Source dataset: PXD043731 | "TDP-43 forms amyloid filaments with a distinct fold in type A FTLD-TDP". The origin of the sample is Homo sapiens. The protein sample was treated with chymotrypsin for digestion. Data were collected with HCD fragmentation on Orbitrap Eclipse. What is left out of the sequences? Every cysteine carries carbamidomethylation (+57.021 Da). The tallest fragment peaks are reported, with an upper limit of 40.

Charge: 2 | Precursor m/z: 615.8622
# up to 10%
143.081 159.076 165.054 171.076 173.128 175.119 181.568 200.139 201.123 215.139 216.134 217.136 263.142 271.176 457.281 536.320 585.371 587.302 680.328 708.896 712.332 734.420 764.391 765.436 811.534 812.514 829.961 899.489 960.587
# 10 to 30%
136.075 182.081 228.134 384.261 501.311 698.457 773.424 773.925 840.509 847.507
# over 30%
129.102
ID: VQSRKAGITSAL (0.60)
Identified fragments:
200.139	a(2)
228.134	b(2)
812.514	a(8)
840.509	b(8)